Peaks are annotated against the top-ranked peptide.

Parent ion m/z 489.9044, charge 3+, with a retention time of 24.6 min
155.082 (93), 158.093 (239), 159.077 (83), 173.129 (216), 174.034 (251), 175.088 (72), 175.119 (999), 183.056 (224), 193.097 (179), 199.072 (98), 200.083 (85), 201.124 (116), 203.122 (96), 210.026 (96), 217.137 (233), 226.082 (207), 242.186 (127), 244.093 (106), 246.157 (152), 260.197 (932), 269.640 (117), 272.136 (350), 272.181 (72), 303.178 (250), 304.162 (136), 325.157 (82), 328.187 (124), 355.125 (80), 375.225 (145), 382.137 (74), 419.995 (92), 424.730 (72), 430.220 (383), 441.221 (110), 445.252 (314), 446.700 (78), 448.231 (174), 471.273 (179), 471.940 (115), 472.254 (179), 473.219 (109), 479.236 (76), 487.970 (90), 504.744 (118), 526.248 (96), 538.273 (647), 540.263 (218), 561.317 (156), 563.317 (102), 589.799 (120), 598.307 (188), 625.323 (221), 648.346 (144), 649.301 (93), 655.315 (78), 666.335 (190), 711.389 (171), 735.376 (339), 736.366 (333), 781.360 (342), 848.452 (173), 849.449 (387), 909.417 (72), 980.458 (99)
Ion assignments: 175.12 y1 +R, 598.31 y5, 711.39 y6 +L, 848.45 y7 +H, 424.73 y7++, 504.74 y8++ +C(cam), 540.26 y9++ +A, 589.80 y10++ +V, 655.32 y11++ +M, 159.08 b2 +GT, 158.09 y1-NH3
Candidate peptides:
  GTMVAC(cam)HLQGTHR: 0.99
Mods: carbamidomethylation on C6
Theoretical neutral mass: 1466.6871 Da
Mass error: +2.9 ppm
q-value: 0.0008
Protein match: Cytochrome P450 (CHLRE_05g234100v5, A0A2K3DRX5)
Neutral mass: 1466.691 Da
Order not fixed by the main ion series: G1-T2, Q9-H12

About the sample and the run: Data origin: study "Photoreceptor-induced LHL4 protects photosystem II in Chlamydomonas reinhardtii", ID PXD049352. Taxon: Chlamydomonas reinhardtii. The study examines how the LHC-like protein LHL4, induced by UV-B and blue light photoreceptor signalling in Chlamydomonas reinhardtii, protects photosystem II under light stress. Crosslinking mass spectrometry was applied to LHL4-containing blue native gel bands from thylakoids to map its interaction with monomeric photosystem II core complexes. Enzymatic digestion was performed using trypsin. The mass spectrometer was Orbitrap Exploris 480.